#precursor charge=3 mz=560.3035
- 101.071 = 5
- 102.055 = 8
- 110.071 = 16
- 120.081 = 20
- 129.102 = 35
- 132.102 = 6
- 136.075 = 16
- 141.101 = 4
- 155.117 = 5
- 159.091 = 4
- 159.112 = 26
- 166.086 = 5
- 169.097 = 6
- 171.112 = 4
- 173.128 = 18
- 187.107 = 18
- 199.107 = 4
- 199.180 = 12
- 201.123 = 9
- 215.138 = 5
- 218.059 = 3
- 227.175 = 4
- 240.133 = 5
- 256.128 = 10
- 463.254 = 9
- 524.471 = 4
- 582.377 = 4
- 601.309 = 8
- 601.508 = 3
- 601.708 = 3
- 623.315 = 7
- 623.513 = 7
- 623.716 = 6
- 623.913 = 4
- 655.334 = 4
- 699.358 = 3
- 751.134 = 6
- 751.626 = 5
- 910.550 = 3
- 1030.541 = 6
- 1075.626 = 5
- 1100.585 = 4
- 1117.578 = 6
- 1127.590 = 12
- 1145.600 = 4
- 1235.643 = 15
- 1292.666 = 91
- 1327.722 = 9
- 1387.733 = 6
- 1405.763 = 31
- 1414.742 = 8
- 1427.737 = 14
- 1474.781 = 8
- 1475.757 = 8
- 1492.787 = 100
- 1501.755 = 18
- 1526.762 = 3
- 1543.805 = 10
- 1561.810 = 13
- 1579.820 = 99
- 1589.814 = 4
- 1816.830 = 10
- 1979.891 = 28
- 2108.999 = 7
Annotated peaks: y1 at 166.086, y4 at 463.254, y9 at 1075.626, y10 at 1235.643, y11 at 1292.666, y12 at 1405.763, y13 at 1492.787, y14 at 1579.820, b2 at 187.107, b13 at 1414.742, y13-H2O at 1474.781, y13-NH3 at 1475.757, y14-H2O at 1561.810, b2-H2O at 169.097, b3-H2O at 256.128, b13-NH3++ at 699.358, a2 at 159.112, LG internal at 171.112, SL-CO internal at 173.128, PT internal at 199.107, SL internal at 201.123, TL internal at 215.138, GC[+57.0215] internal at 218.059, immonium F at 120.081
Leading candidate: VSSLGC[+57.0215]NTLRKPTVF (confident)
Elemental formula: C73H123N21O22S
Calculated mass: 1677.8872 Da
Mass error: +0.9 ppm
Explained intensity: 61%

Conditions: Species: Mus musculus. Sample details: extract: 80% acetonitrile supernatant, HLB solid phase extraction, reduced and alkylated peptides. Sample preparation did not include digestion with a protease. Data acquired on Q Exactive.